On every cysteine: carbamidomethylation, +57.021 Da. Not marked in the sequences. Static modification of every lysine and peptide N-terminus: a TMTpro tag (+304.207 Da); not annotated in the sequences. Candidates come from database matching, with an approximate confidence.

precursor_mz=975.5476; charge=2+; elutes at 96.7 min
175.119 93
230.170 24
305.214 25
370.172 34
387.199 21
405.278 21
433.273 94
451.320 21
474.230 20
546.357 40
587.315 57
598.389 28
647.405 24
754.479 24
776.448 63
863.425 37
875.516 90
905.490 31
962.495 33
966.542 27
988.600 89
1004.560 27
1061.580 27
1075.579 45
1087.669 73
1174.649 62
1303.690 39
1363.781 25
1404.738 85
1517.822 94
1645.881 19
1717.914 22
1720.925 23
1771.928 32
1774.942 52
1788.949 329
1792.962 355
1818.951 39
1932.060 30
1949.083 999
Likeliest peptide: QLTEVLVFELSPDR
Match confidence: high
Other possibilities: nothing close
Chemical formula: C82[13C]7H145N19[15N]2O27 | Theoretical neutral mass: 1949.0794 Da | Mass error: +0.6 ppm | Explained intensity: 36% | Bond coverage: 11 of 13 | Taxon: Rattus norvegicus | Precursor neutral mass: 1949.081 Da | Residues the ladder does not order: F8-E9, P12-D13
Fragment ions: 175.12 (y1), 387.20 (y3), 474.23 (y4), 587.32 (y5), 863.43 (y7), 962.50 (y8), 1075.58 (y9), 1174.65 (y10), 1303.69 (y11), 1404.74 (y12), 1517.82 (y13), 433.27 (b1), 546.36 (b2), 647.41 (b3), 776.45 (b4), 875.52 (b5), 988.60 (b6), 1087.67 (b7), 1363.78 (b9), 370.17 (y3-17), 405.28 (a1), 966.54 (prec-18^2), 305.21 (intact tag)
Probable second peptide in the scan: EDVGTVVGIDLGTTYSCVGVFK [z=3] - 451.32 (y1), 598.39 (y2), 754.48 (y4), 905.49 (b6), 1004.56 (b7), 1061.58 (b8)

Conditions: This sample is of Rattus norvegicus origin. Sample conditions: material: hippocampus; time: aged (70 weeks old at start); tmt mix: ethanol gavage and water gavage rats; fraction: 4. Peptides were generated by digestion with trypsin. These spectra were measured on Q Exactive HF.